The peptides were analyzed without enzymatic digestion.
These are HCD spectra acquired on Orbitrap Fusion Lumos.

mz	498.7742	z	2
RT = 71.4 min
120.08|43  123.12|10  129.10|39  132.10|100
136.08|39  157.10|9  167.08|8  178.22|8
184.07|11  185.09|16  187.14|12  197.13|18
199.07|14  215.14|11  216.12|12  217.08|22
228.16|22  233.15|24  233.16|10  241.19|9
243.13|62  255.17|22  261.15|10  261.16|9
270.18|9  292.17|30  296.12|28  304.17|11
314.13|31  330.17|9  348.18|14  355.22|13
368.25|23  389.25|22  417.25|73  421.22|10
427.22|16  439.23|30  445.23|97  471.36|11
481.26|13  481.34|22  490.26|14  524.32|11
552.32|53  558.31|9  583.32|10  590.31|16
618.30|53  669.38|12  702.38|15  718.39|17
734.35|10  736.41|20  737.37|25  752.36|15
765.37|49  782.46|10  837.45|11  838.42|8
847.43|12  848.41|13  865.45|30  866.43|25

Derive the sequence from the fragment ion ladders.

The uncharged mass of the precursor at m/z 498.7742 (2+) is 995.534 Da.

y series (read from the C-terminus; start 19.018, water plus a proton):
y1 132.10: +113.08 = L/I
y2 261.15: +129.05 = E
y3 348.18: +87.03 = S
y4 445.23: +97.05 = P
y5 558.31: +113.08 = L/I
Taking the last y ion from MH+ leaves 438.23 = an open gap

Beginning at a proton (1.007), read the b ions from the N-terminus:
b2 292.17: +291.16 = a gap that may be K + Y (this step gives no order)
b3 439.23: +147.06 = F
b4 552.32: +113.09 = L/I
b6 736.41: +184.09 = a gap that may be P + S (this step gives no order)
b7 865.45: +129.04 = E
The whole peptide (MH+ - H2O) lies 113.08 above the last b ion, matching L/I

Reading, N- to C-terminus: [291.16 Da]FLPSEL (unresolved stretches are given as masses). Each L may be isoleucine.

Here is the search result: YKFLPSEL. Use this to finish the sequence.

291.16 = YK (calculated 291.158)
The whole peptide comes to 995.533 Da, against 995.534 measured.

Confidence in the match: 0.99
Annotated peaks:
  120.08 imm. F
  132.10 y1
  136.08 imm. Y
  157.10 int(PS-CO)
  167.08 int(PS-H2O)
  185.09 int(PS)
  199.07 int(SE-H2O)
  217.08 int(SE)
  233.16 int(FL-CO)
  243.13 y2-H2O
  261.15 y2
  261.16 int(FL)
  292.17 b2
  296.12 int(PSE-H2O)
  314.13 int(PSE)
  330.17 y3-H2O
  348.18 y3
  389.25 int(KFL)
  421.22 b3-H2O
  427.22 y4-H2O
  439.23 b3
  445.23 y4
  490.26 parent-NH3++
  524.32 a4
  552.32 b4
  558.31 y5
  718.39 b6-H2O
  736.41 b6
  837.45 a7
  847.43 b7-H2O
  848.41 b7-NH3
  865.45 b7